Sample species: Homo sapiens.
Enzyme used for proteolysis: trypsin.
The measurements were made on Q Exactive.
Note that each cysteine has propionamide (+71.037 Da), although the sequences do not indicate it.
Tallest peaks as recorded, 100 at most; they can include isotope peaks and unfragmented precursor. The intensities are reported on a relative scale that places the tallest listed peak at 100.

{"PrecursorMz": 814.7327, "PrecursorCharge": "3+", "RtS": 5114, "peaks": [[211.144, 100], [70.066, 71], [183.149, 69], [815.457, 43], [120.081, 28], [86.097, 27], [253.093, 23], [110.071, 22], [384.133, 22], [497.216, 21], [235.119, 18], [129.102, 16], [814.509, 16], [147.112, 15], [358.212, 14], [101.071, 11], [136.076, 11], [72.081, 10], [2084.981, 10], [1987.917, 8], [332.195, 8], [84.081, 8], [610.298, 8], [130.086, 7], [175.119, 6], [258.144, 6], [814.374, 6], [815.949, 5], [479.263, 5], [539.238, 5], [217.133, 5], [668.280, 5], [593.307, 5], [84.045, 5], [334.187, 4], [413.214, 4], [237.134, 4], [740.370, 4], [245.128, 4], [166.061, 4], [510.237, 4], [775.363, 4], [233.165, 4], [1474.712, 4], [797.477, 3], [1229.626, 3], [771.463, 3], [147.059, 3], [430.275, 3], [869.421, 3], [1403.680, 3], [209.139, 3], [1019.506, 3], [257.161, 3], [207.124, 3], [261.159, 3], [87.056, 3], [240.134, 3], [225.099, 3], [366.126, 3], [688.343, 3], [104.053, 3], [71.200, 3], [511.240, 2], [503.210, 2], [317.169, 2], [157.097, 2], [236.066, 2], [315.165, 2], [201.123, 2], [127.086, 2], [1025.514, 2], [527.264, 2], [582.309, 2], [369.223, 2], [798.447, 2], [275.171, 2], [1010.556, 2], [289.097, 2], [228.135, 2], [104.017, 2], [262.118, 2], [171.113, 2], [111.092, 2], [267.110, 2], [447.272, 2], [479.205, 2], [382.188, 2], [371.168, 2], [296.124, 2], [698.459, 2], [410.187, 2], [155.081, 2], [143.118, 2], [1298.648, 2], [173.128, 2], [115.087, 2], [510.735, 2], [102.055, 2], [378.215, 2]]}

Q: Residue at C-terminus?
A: Lysine [K].

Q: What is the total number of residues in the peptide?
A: It has 20 residues.

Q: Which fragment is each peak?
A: {"147.112": "y1", "275.171": "y2", "332.195": "y3", "479.263": "y4", "240.134": "y4++", "593.307": "y5", "740.370": "y6", "869.421": "y7", "1987.917": "y16", "2084.981": "y17", "211.144": "b2", "358.212": "b3", "1229.626": "b10", "1403.680": "b11", "1474.712": "b12", "129.102": "y1-H2O", "130.086": "y1-NH3", "257.161": "y2-H2O", "258.144": "y2-NH3", "315.165": "y3-NH3", "183.149": "a2", "143.118": "internal AV-CO", "171.113": "internal AV", "207.124": "internal PH-CO", "209.139": "internal HV-CO", "217.133": "internal FP-CO", "233.165": "internal LF-CO", "235.119": "internal PH", "237.134": "internal HV", "245.128": "internal FP", "261.159": "internal LF", "262.118": "internal FN", "289.097": "internal NC", "334.187": "internal PHV", "382.188": "internal FPH", "447.272": "internal PHVL", "539.238": "internal LCHN", "70.066": "immonium P", "72.081": "immonium V", "84.045": "immonium E-H2O", "84.081": "immonium K-NH3", "86.097": "immonium L/I", "87.056": "immonium N", "101.071": "immonium Q", "102.055": "immonium E", "110.071": "immonium H", "120.081": "immonium F"}

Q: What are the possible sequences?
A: {"PLFPHVLCHNCAVEFNFGQK": 0.99}

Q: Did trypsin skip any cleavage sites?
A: No, none.

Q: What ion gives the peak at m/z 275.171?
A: m/z 275.171 is y2: the last 2 residues (QK), charge 1+.